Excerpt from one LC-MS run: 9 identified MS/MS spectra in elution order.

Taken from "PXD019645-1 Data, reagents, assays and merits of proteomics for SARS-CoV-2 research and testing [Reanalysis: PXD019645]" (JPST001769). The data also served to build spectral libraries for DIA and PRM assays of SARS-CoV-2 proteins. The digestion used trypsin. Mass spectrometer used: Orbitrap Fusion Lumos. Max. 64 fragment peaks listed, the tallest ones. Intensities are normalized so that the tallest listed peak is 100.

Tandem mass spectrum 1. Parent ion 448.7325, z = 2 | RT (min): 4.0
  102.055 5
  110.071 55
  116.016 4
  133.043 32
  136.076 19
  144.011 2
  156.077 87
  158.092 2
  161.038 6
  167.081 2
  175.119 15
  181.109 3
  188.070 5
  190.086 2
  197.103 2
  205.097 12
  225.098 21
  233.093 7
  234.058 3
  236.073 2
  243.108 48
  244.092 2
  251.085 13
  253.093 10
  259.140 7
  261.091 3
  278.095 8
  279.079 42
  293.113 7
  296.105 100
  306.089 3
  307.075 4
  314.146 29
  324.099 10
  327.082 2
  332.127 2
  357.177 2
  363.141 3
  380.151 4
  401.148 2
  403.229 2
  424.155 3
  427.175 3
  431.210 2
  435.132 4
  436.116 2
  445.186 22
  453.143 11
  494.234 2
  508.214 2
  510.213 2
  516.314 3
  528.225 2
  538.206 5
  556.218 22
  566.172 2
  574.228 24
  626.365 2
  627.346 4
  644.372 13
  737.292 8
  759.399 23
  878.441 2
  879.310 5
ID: HDQLLDR [firm]
Matched peaks: H immonium at 110.071; y1-17 at 158.092; y1 at 175.119; a2 at 225.098; b2 at 253.093; int(DQL) at 357.177; b3-18 at 363.141; y3 at 403.229; b4 at 494.234; y4 at 516.314; y5-18 at 626.365; y5-17 at 627.346; y5 at 644.372; y6 at 759.399

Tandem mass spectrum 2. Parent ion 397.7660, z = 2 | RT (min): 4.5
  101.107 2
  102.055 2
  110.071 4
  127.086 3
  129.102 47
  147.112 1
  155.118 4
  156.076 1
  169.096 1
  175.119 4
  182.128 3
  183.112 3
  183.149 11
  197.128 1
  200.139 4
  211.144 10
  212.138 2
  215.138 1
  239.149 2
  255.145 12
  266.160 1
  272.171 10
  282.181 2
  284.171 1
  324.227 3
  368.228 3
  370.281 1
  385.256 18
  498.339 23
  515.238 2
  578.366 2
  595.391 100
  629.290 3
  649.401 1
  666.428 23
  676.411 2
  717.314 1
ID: KAPLLPR [firm]
Matched peaks: a1 at 101.107; int(AP) at 169.096; y1 at 175.119; b2-18 at 182.128; b2-17 at 183.112; int(PL-28) at 183.149; b4-17^2 at 197.128; b2 at 200.139; int(PL) at 211.144; y2-17 at 255.145; y2 at 272.171; int(APL) at 282.181; int(PLL) at 324.227; y3-17 at 368.228; y3 at 385.256; y4 at 498.339; y5-17 at 578.366; y5 at 595.391; y6-17 at 649.401; y6 at 666.428

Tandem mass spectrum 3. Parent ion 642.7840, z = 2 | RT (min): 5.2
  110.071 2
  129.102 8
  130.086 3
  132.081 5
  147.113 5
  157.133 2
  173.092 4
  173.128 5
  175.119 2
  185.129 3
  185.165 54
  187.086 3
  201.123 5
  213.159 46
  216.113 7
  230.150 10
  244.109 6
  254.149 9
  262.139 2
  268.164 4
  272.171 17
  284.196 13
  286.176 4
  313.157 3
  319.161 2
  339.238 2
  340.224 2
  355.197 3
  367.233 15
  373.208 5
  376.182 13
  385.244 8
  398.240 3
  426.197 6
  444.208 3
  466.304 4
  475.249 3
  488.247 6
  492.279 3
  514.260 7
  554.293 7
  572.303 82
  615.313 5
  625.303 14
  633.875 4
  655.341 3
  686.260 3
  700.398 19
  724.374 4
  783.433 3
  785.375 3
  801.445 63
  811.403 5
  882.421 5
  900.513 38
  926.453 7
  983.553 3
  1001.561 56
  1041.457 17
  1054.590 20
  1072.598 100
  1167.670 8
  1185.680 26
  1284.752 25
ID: GWDDSVHSEPR [good]
Matched peaks: H immonium at 110.071; y1 at 175.119; a2 at 216.113; b2 at 244.109; y2 at 272.171; y5^2 at 313.157; y4 at 488.247; y5 at 625.303; y6 at 724.374; y7 at 811.403; y9 at 1041.457

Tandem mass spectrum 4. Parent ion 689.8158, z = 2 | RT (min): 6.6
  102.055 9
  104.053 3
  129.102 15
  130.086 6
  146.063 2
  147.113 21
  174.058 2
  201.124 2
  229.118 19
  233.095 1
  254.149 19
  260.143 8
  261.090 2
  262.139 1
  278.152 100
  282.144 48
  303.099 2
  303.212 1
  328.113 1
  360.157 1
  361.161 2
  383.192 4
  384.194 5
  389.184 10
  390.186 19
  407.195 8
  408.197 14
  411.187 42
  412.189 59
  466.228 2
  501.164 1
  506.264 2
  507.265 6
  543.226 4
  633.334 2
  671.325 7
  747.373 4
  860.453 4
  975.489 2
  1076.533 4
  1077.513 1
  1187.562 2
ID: [+42.0106]-METDLNSQDRK [good]
Matched peaks: E immonium at 102.055; M immonium at 104.053; y1-18 at 129.102; y1-17 at 130.086; a1 at 146.063; y1 at 147.113; b1 at 174.058; b2 at 303.099; y2 at 303.212; b4-18 at 501.164; y5 at 633.334; y6 at 747.373; y7 at 860.453; y8 at 975.489; y9 at 1076.533; y10-18 at 1187.562

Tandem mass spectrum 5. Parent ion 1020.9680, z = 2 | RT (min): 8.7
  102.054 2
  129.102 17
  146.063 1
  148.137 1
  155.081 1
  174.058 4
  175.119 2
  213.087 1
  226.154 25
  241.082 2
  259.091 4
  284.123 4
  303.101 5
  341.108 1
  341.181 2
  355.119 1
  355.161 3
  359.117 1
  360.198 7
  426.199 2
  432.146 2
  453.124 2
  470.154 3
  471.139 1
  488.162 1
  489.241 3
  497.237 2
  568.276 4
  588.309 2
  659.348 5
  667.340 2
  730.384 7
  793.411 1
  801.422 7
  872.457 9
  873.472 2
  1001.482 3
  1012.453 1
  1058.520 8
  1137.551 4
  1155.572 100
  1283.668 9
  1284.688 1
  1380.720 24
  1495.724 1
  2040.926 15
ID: [+42.0106]-MEENDPKPGEAAAAVEGQR [firm]
Matched peaks: E immonium at 102.054; a1 at 146.063; int(PG) at 155.081; b1 at 174.058; y1 at 175.119; int(DP) at 213.087; int(PK) at 226.154; int(EE-18) at 241.082; int(EE) at 259.091; int(PGE) at 284.123; b2 at 303.101; int(END-18) at 341.108; int(DPK) at 341.181; int(PGEA) at 355.161; int(END) at 359.117; y3 at 360.198; int(PGEAA) at 426.199; b3 at 432.146; int(EEND) at 488.162; y4 at 489.241; int(PGEAAA) at 497.237; y5 at 588.309; y6 at 659.348; y7 at 730.384; y8 at 801.422; y9 at 872.457; parent-17^2 at 1012.453; y11 at 1058.520; y12 at 1155.572; y13 at 1283.668; y14 at 1380.720; parent at 2040.926

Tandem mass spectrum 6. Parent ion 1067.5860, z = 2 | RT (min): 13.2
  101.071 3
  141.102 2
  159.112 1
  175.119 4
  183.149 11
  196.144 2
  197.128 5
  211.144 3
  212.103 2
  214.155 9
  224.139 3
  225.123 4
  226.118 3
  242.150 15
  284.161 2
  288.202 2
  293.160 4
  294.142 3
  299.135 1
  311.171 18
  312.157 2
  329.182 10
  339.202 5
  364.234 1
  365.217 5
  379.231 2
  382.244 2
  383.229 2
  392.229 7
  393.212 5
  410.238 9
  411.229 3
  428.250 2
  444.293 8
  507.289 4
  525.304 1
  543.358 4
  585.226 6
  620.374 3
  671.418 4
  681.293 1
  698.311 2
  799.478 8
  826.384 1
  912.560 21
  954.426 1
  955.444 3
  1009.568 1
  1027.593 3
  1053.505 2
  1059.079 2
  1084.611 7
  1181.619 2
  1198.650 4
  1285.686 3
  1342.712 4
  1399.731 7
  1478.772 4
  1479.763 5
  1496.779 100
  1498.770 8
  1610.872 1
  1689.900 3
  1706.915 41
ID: QLSVPIPGGSNGDIQQVGVIR [firm]
Matched peaks: a1 at 101.071; y1 at 175.119; int(PI-28) at 183.149; int(VP) at 197.128; int(PI) at 211.144; int(PGG) at 212.103; a2 at 214.155; b2-18 at 224.139; b2-17 at 225.123; b2 at 242.150; int(SVP) at 284.161; y2 at 288.202; int(PGGS) at 299.135; b3-18 at 311.171; b3-17 at 312.157; b3 at 329.182; int(PIPG) at 365.217; b4-18 at 410.238; b4-17 at 411.229; b4 at 428.250; y4 at 444.293; b5-18 at 507.289; b5 at 525.304; y5 at 543.358; b6-18 at 620.374; y6 at 671.418; y7 at 799.478; y8 at 912.560; y9-18 at 1009.568; y9 at 1027.593; parent-17^2 at 1059.079; y10 at 1084.611; y11-17 at 1181.619; y11 at 1198.650; y12 at 1285.686; y13 at 1342.712; y14 at 1399.731; y15-18 at 1478.772; y15-17 at 1479.763; y15 at 1496.779; y17-17 at 1689.900; y17 at 1706.915

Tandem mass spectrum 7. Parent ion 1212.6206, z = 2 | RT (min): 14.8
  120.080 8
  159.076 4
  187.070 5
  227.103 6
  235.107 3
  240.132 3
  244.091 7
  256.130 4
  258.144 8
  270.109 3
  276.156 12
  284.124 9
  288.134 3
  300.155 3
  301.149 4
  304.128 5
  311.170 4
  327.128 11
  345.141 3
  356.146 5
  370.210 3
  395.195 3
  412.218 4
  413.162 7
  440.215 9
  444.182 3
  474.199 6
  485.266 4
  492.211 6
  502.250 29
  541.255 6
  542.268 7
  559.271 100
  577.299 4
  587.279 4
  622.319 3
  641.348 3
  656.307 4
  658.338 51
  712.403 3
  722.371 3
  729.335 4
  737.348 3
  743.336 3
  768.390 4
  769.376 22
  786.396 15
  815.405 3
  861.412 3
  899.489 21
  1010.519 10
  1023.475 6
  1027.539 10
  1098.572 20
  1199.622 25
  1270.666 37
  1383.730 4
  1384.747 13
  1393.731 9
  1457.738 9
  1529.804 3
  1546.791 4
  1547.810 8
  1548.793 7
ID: IGEGTFSSVYLATAQLQVGPEEK [firm]
Matched peaks: F immonium at 120.080; int(GT) at 159.076; int(GE) at 187.070; int(PE) at 227.103; int(FS) at 235.107; int(GEG) at 244.091; y2-18 at 258.144; y2 at 276.156; int(GPE) at 284.124; b3 at 300.155; int(TAQ) at 301.149; int(GEGT) at 345.141; int(PEE) at 356.146; int(QLQ) at 370.210; b5-18 at 440.215; y4 at 502.250; y5-18 at 541.255; y5 at 559.271; b6-18 at 587.279; y6 at 658.338; y7-18 at 768.390; y7-17 at 769.376; y7 at 786.396; y8 at 899.489; y9-17 at 1010.519; b10-18 at 1023.475; y9 at 1027.539; y10 at 1098.572; y11 at 1199.622; y12 at 1270.666; y13 at 1383.730

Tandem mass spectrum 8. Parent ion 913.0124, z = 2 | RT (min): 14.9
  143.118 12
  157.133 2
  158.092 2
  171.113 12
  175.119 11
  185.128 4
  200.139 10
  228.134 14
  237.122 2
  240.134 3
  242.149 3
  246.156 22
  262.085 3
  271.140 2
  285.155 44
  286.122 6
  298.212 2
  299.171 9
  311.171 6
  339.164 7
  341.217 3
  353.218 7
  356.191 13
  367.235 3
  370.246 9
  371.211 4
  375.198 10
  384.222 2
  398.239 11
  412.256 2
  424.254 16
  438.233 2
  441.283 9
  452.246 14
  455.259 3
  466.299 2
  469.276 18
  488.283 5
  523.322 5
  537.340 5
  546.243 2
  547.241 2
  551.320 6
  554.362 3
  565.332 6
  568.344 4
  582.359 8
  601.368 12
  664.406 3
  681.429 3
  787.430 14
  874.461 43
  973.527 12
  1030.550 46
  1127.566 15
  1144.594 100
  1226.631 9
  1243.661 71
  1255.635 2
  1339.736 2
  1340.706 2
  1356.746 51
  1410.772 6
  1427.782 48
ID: GLNIALVNGVSGELIEAR [firm]
Matched peaks: a2 at 143.118; int(IA-28) at 157.133; y1-17 at 158.092; b2 at 171.113; y1 at 175.119; int(IA) at 185.128; int(LN-28) at 200.139; int(LN) at 228.134; y2 at 246.156; int(VNG) at 271.140; b3 at 285.155; int(IAL) at 298.212; int(NIA) at 299.171; int(LNI) at 341.217; a4 at 370.246; y3 at 375.198; int(LVNG) at 384.222; b4 at 398.239; int(LNIA) at 412.256; a5 at 441.283; b5-17 at 452.246; b5 at 469.276; y4 at 488.283; a6 at 554.362; b6-17 at 565.332; b6 at 582.359; y5 at 601.368; b7-17 at 664.406; b7 at 681.429; y7 at 787.430; y8 at 874.461; y9 at 973.527; y10 at 1030.550; y11-17 at 1127.566; y11 at 1144.594; y12-17 at 1226.631; y12 at 1243.661; y13 at 1356.746; y14 at 1427.782

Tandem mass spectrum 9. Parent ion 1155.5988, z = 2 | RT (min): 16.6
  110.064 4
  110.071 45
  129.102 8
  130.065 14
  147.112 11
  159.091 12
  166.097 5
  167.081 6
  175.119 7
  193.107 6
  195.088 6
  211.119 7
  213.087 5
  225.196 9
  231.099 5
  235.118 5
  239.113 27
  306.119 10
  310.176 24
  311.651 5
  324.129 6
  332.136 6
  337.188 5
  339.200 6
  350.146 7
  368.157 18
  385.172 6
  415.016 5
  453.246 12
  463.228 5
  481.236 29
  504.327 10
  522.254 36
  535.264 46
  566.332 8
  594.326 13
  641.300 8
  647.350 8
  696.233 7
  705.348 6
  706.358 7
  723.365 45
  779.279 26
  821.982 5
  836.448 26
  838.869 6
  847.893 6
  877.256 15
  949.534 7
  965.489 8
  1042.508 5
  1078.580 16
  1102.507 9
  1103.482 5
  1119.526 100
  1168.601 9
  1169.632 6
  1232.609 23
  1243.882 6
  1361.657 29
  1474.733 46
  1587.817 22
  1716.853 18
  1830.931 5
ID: HTEILEILEIPQLMDTC[+57.0215]VR [firm]
Matched peaks: H immonium at 110.071; y1 at 175.119; a2 at 211.119; int(TE-18) at 213.087; int(TE) at 231.099; b2 at 239.113; int(IPQ) at 339.200; b3-18 at 350.146; b3 at 368.157; a4 at 453.246; b4-18 at 463.228; b4 at 481.236; y4 at 535.264; a5 at 566.332; b5 at 594.326; b6-18 at 705.348; b6 at 723.365; b7 at 836.448; b8 at 949.534; b9 at 1078.580; y9-17 at 1102.507; y9 at 1119.526; y10 at 1232.609; y11 at 1361.657; y12 at 1474.733; y13 at 1587.817; y14 at 1716.853